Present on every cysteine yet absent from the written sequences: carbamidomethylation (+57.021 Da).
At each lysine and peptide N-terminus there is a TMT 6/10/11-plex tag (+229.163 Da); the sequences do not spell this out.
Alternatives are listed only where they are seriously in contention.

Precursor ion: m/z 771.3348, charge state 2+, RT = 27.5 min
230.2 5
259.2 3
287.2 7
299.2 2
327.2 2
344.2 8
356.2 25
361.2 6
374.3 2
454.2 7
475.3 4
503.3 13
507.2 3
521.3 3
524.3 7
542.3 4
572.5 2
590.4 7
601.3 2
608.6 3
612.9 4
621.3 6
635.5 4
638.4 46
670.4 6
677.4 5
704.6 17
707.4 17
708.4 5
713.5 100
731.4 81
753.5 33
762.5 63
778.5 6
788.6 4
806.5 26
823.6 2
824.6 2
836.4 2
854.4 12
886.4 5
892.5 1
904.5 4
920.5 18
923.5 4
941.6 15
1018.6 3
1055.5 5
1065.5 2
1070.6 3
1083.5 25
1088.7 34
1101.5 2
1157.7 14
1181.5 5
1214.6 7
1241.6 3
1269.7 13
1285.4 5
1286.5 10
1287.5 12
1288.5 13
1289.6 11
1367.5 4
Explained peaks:
361.2: y2 +WR
524.3: y3 +Y
638.4: y4 +N
854.4: y6 +SE
941.6: y7 +S
1088.7: y8 +F
287.2: b1 +G
454.2: b2 +S[Phospho]
601.3: b3 +F
904.5: b6 +SSE
1018.6: b7 +N
1181.5: b8 +Y
1367.5: b9 +W
344.2: y2-17
507.2: y3-17
621.3: y4-17
836.4: y6-18
923.5: y7-18
1070.6: y8-18
1157.7: y9-98
356.2: b2-98
503.3: b3-98
590.4: b4-98
670.4: b4-18
677.4: b5-98
806.5: b6-98
886.4: b6-18
920.5: b7-98
1083.5: b8-98
1269.7: b9-98
259.2: a1
762.5: precursor-18^2
Likeliest peptide: GS[Phospho]FSSENYWR (0.98)
Formula: C63[13C]4H94N16[15N]O23P
Calculated monoisotopic mass: 1540.6551 Da
Precursor error: -0.0 ppm
Explained intensity: 51%
Cleavages seen: 8 of 9
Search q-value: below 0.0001
Protein: RNA demethylase ALKBH5 (ALKBH5, Q6P6C2)
Residues: 360-369
Species: Homo sapiens
Stretches of unproven order: S5-E6

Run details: organism=Homo sapiens. Experimental condition: strain: ALL-5 primary acute lymphoblastic leukemia cells; material: cells (G1 phase, elutriated); health: acute lymphoblastic leukemia; medium: Iscove's Modified Dulbecco's Medium with supplements; extract: phosphopeptide enriched (TiO2 and Fe-NTA). Peptides were produced with trypsin as the protease. Instrument of acquisition: Orbitrap Fusion Lumos. Fragment m/z values are accurate only to about 0.5.